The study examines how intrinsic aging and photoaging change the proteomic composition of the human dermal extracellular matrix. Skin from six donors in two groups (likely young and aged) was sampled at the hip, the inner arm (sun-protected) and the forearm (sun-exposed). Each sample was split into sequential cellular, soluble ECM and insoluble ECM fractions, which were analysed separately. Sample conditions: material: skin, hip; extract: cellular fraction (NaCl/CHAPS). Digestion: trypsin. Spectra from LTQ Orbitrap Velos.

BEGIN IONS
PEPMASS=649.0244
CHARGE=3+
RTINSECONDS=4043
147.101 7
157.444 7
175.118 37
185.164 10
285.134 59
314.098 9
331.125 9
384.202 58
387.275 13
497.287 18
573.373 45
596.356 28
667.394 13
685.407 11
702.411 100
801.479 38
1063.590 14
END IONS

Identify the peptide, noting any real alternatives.
FHVLVASQDFVESVLVR 0.99

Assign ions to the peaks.
702.41 (y6) | 285.13 (b2) | 384.20 (b3) | 573.37 (y5) | 801.48 (y7) | 175.12 (y1) | 596.36 (b5) | 497.29 (b4) | 1063.59 (y9) | 387.28 (y3) | 667.39 (b6) | 331.13 (int(SQD))

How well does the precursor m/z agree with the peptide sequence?
Against the calculated m/z of 649.0229, the error is +2.3 ppm.

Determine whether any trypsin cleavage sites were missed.
Zero missed sites.